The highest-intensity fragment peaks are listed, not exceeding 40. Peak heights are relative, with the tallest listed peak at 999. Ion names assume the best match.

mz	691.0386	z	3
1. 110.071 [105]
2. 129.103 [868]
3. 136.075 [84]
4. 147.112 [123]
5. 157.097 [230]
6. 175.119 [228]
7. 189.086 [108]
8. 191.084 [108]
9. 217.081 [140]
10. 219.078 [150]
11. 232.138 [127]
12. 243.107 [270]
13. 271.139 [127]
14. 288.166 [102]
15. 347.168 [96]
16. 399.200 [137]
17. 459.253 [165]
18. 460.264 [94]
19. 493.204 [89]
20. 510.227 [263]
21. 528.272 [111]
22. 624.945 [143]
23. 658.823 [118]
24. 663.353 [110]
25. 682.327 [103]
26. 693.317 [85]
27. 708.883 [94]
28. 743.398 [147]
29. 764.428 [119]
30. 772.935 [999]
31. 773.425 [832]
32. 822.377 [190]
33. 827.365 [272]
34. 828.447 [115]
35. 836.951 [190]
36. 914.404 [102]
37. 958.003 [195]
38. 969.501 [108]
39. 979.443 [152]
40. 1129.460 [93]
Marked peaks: 147.11 [y1 +K]; 743.40 [y6]; 969.50 [y8 +PE]; 772.94 [y13^2]; 836.95 [y14^2 +Q]; 958.00 [y16^2 +NQ]; 157.10 [b2 +GV]; 271.14 [b3 +N]; 399.20 [b4 +Q]; 764.43 [y13-NH3^2]; 828.45 [y14-NH3^2]; 510.23 [b5-NH3]; 129.10 [a2]; 243.11 [internal NQ]
Top candidate: GVNQQPPRPKPEPVDREK
Certainty: 90%
PTMs: none; Theoretical neutral mass: 2070.0970 Da; Precursor error: -1.5 ppm; Bond coverage: 7 of 17; Observed mass: 2070.094 Da; Residues the ladder does not order: G1-V2, P6-K10, P11-E12, P13-E17

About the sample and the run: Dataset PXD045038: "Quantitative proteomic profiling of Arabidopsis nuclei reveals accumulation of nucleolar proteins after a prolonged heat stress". The origin of the sample is Arabidopsis thaliana. Experimental condition: strain: Col-0; material: seedling nuclei; time: 15-day-old seedlings; medium: MS medium with 1% sucrose; extract: nuclear protein extract. The peptides result from digestion with trypsin. Mass spectrometer used: Q Exactive Plus.